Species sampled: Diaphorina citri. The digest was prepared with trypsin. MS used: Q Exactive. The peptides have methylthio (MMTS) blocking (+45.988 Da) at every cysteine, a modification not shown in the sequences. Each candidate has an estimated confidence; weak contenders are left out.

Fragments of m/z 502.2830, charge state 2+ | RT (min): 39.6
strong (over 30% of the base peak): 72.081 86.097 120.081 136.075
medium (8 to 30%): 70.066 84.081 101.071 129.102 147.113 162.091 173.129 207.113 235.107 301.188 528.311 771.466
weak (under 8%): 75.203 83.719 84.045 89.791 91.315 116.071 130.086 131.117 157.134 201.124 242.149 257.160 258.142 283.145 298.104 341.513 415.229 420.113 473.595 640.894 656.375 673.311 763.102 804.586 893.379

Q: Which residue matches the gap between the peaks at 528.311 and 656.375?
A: The step is 128.064; glutamine (Q) has residue mass 128.059 and matches it.

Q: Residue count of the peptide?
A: Peptide length = 9 residues.

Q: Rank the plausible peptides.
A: FSLQLNPGK
Reliability: confident

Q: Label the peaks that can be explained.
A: 120.081 (Imm-F); 86.097 (Imm-L/I); 207.113 (a2); 301.188 (y3); 70.066 (Imm-P); 129.102 (y1-H2O); 235.107 (b2); 147.113 (y1); 84.081 (Imm-K-NH3); 528.311 (y5); 101.071 (Imm-Q); 173.129 (internal SL-CO); 656.375 (y6); 242.149 (internal LQ); 415.229 (y4); 130.086 (y1-NH3); 201.124 (internal SL); 84.045 (Imm-Q-NH3)

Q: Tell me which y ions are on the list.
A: y1, y3, y4, y5 and y6.

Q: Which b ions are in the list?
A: b2.

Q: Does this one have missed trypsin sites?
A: None.

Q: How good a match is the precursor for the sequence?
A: Theory gives m/z 502.2822; the error is then +1.6 ppm.